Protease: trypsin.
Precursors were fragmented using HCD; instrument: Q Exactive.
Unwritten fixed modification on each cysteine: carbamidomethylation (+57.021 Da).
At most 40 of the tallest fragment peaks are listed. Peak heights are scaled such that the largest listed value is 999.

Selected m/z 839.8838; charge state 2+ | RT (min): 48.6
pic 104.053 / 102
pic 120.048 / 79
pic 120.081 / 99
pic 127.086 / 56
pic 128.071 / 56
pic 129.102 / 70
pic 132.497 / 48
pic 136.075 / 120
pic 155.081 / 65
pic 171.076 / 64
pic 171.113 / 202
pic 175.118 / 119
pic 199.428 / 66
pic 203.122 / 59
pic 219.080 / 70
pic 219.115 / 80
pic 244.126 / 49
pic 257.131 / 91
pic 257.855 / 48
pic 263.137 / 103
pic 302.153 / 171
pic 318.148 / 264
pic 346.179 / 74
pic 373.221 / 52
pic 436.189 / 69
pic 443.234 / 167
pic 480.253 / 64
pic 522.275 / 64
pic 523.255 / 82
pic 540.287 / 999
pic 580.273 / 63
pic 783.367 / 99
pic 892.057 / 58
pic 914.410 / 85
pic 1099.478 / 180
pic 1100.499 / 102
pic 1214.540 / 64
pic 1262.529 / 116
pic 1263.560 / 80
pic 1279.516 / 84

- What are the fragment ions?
  y(1) +R 175.118 | y(3) +GN 346.179 | y(4) +P 443.234 | y(5) +P 540.287 | y(7) +NE 783.367 | y(8) +M 914.410 | y(10) +GQ 1099.478 | y(11) +Y 1262.529 | b(2) +VA 171.113 | b(3) +M[Oxidation] 318.148 | b(5) +VY 580.273 | y(5)-NH3 523.255 | int PG-CO 127.086 | int PG 155.081 | int AM[Oxidation] 219.080 | int VY 263.137 | M immonium 104.053 | Y immonium 136.075

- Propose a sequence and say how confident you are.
  VAM[Oxidation]VYGQMNEPPGNR
How sure: 0.99

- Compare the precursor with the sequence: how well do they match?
  Theoretical m/z = 839.8874, thus error = -4.3 ppm.

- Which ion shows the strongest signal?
  m/z 540.287: y(5), the last 5 residues (PPGNR), charge 1+.